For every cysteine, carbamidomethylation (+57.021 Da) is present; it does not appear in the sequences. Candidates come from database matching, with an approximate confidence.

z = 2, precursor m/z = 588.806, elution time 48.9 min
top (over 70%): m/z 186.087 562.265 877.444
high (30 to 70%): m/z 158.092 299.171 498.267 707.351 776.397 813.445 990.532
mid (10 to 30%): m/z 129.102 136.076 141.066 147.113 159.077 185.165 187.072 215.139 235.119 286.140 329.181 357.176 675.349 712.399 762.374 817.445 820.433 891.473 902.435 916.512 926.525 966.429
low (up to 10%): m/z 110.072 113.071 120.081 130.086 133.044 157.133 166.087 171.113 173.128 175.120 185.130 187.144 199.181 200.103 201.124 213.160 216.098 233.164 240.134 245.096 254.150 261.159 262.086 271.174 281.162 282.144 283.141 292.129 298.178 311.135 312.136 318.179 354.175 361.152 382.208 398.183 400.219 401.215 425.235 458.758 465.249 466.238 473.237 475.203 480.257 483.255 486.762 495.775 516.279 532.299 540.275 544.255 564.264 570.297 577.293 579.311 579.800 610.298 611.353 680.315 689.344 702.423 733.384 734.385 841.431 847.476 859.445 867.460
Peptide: GEVALPHYYK
Est. probability: 98%
Mods: none
Elemental formula: C56H81N13O15
Matched intensity: 24%
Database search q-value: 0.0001
Annotated peaks: immonium H (110.072) | y1-H2O (129.102) | y1-NH3 (130.086) | immonium Y (136.076) | y1 (147.113) | a2 (159.077) | b2 (187.072) | b3 (286.140) | a4 (329.181) | y5^2+ (354.175) | b4 (357.176) | PHY internal (398.183) | y3 (473.237) | y8^2+ (495.775) | precursor-H2O^2+ (579.800) | y4 (610.298) | y5 (707.351) | y6 (820.433) | y7 (891.473) | y8 (990.532)
Further peaks fit a co-eluting peptide: NALTTLPM(+15.99)GGGK, 2+, precursor 588.31. Ions: b2 (186.087) | b3 (299.171) | y4 (318.179) | b4 (400.219) | y6 (562.265) | y7 (675.349) | y8 (776.397) | y9 (877.444)

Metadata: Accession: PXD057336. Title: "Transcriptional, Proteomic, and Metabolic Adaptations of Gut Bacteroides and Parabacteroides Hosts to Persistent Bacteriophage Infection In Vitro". Enzyme used for proteolysis: trypsin. The spectra come from Orbitrap Exploris 480, and fragmentation was by HCD.